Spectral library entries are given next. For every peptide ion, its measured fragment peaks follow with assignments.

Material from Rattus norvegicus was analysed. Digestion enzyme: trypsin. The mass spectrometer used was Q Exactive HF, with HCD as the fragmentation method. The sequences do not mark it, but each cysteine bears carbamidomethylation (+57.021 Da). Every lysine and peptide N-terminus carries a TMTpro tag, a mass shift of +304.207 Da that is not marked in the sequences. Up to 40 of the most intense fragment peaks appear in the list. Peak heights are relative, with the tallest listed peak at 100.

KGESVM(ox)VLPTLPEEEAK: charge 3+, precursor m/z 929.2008
171.113 5.9 [int(PT-CO)]
175.119 6.4
181.097 22.0 [int(PT-H2O)]
199.108 17.1 [int(PT)]
227.102 14.7 [int(PE)]
230.170 22.9
233.180 8.1
294.181 9.8
304.023 7.5
305.214 15.0 [tag ion]
356.145 12.7 [int(PEE)]
388.288 8.6
451.320 49.0 [y1]
462.294 13.5 [b3(2+)]
485.188 7.9 [int(PEEE)]
503.772 8.7 [y6(2+)]
505.810 19.7 [b4(2+)]
522.357 35.7 [y2]
541.347 25.6
555.344 51.7 [b5(2+)]
596.362 5.6
596.863 76.9
628.361 6.0
628.862 100.0 [b6(2+)]
632.399 14.0
646.397 40.8
651.399 17.0 [y3]
664.398 14.6
678.396 46.2 [b7(2+)]
688.941 9.4
702.939 18.3
720.940 7.5
734.938 22.9 [b8(2+)]
737.516 7.6 [b1]
780.442 16.9 [y4]
909.484 6.7 [y5]
1006.538 52.1 [y6]
1109.680 7.4 [b5]
1192.717 5.8 [b6-CH4SO]
1317.723 9.5 [y9]
P(correct): 99%

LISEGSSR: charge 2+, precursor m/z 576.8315
120.081 28.4
136.076 33.5
158.093 39.9 [y1-NH3]
175.119 84.1 [y1]
205.097 13.3
209.950 12.0
230.170 46.5
235.119 14.2
245.124 22.5 [y2-NH3]
255.145 68.1
272.172 20.6
305.214 56.9 [tag ion]
312.167 14.0
323.225 29.4
379.217 33.4
388.288 13.2
389.178 14.0 [y4-NH3]
390.303 18.0 [a1]
406.205 85.4 [y4]
418.299 50.1 [b1]
433.273 33.4
451.320 25.2
468.278 17.5
531.383 24.9 [b2]
533.284 25.2
561.332 33.4
618.415 13.5 [b3]
620.369 13.2
622.280 14.3 [y6]
630.354 22.3
648.364 54.3
735.364 15.6 [y7]
974.496 12.5
979.518 19.3
991.521 36.3
992.519 56.5
994.529 38.2
995.531 47.9
996.536 51.5
997.536 100.0
P(correct): 99%

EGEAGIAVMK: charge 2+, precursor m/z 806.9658
174.153 6.2
179.170 4.7
222.157 4.4
230.170 68.6
232.177 5.0
233.180 20.6
242.150 8.9 [int(AGI)]
248.194 5.0
304.025 9.3
305.214 40.7 [tag ion]
313.187 4.8 [int(AGIA)]
353.198 4.7
388.288 15.5
406.262 24.2 [a1]
434.257 62.3 [b1]
451.320 81.6 [y1]
491.279 19.9 [b2]
582.361 62.2 [y2]
592.327 23.3 [a3]
620.322 67.6 [b3]
663.365 9.1 [a4]
681.429 29.3 [y3]
691.359 41.6 [b4]
748.380 100.0 [b5]
752.467 40.6 [y4]
833.470 37.4 [a6]
861.464 67.0 [b6]
865.550 6.5 [y5]
904.505 5.5 [a7]
922.573 15.3 [y6]
932.501 81.3 [b7]
993.608 9.2 [y7]
1003.574 6.3 [a8]
1031.570 33.6 [b8]
1162.612 5.8 [b9]
1179.675 8.4 [y9]
1452.786 9.1
1455.799 11.3
1456.801 12.7
1457.805 13.3
P(correct): 99%

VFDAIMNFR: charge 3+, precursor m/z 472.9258
120.081 82.2 [immonium F]
157.133 8.2 [int(AI-CO)]
158.092 17.4 [y1-NH3]
169.134 9.9
175.119 40.6 [y1]
185.129 3.5 [int(AI)]
190.097 13.0
201.069 6.5
217.097 5.1
217.137 5.6 [int(IM-CO)]
229.064 4.3
230.170 5.2
234.124 15.3 [int(NF-CO)]
245.132 4.5 [int(IM)]
246.090 19.4 [int(MN)]
262.118 3.8 [int(NF)]
263.102 10.4 [int(FD)]
288.134 5.3
304.019 11.6
304.031 18.6
305.160 23.1 [y2-NH3]
305.214 20.7 [tag ion]
315.145 3.3
322.187 12.1 [y2]
376.287 36.3 [a1]
393.158 3.5 [int(MNF)]
402.177 6.7
404.282 86.9 [b1]
419.203 14.3 [y3-NH3]
436.230 37.2 [y3]
523.357 3.3 [a2]
550.244 6.2 [y4-NH3]
551.351 18.5 [b2]
567.270 86.3 [y4]
666.378 100.0 [b3]
680.355 17.3 [y5]
697.034 4.2
709.420 3.7 [a4]
737.414 21.9 [b4]
751.393 8.8 [y6]
P(correct): 99%

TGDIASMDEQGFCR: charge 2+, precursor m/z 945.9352
120.081 29.2 [immonium F]
136.076 25.6
138.055 15.8
158.092 25.8 [y1-NH3]
174.160 17.8
175.119 80.4 [y1]
203.060 11.7
212.103 12.3
230.170 54.7
233.180 26.4
239.091 16.3
257.102 18.3
297.119 16.6
304.026 82.1
305.214 48.4 [tag ion]
318.123 41.3 [y2-NH3]
323.224 24.8
335.149 14.4 [y2]
362.236 14.9
388.288 12.2
406.262 28.3 [b1]
451.320 31.6
452.282 13.8
539.239 18.4 [y4]
565.367 10.4
578.310 85.8 [b3]
651.275 12.1
667.298 38.5 [y5]
691.393 19.4 [b4]
762.430 16.1 [b5]
778.329 10.6 [y6-H2O]
796.341 100.0 [y6]
849.462 10.7 [b6]
900.577 10.4
1130.441 12.7
1201.476 12.2
1313.557 19.9 [y11]
1314.564 50.4
1731.726 24.7
1734.744 20.7
P(correct): 99%